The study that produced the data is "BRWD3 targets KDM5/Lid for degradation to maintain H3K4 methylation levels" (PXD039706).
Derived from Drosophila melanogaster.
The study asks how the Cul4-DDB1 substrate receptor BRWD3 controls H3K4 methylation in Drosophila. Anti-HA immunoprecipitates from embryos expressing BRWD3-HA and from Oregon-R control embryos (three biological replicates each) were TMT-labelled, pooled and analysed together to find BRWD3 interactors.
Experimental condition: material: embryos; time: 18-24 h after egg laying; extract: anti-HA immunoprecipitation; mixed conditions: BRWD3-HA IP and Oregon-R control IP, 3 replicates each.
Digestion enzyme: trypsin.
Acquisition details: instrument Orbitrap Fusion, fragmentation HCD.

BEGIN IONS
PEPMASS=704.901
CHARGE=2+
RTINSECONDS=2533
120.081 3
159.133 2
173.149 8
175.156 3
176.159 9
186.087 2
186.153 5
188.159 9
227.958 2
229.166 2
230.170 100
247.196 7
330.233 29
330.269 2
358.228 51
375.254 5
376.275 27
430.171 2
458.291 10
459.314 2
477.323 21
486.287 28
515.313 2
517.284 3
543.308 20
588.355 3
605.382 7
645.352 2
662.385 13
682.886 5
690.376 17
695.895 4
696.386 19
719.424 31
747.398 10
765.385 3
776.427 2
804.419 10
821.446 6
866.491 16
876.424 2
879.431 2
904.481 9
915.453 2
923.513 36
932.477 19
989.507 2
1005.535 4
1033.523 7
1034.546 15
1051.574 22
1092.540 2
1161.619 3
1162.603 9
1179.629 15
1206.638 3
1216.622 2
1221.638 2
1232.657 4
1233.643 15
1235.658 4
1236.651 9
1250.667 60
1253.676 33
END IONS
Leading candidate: (+229.16)-QQGFGGQTK(+229.16)
Estimated confidence: 0.99
Alternative assignments: none close
Theoretical neutral mass: 1407.7876 Da; Intensity explained: 69%; Bond coverage: 8 of 8; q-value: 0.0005
Fragment matches:
* 120.081 = F immonium
* 186.087 = internal QG
* 230.170 = intact tag
* 330.233 = a1
* 358.228 = b1
* 376.275 = y1
* 458.291 = a2
* 459.314 = y2-H2O
* 477.323 = y2
* 486.287 = b2
* 515.313 = a3
* 517.284 = y8-H2O++
* 543.308 = b3
* 588.355 = y3-NH3
* 605.382 = y3
* 662.385 = a4
* 690.376 = b4
* 695.895 = prec-H2O++
* 696.386 = prec-NH3++
* 719.424 = y5
* 747.398 = b5
* 776.427 = a6
* 804.419 = b6
* 866.491 = y6
* 904.481 = a7
* 915.453 = b7-NH3
* 923.513 = y7
* 932.477 = b7
* 1005.535 = a8
* 1033.523 = b8
* 1034.546 = y8-NH3
* 1051.574 = y8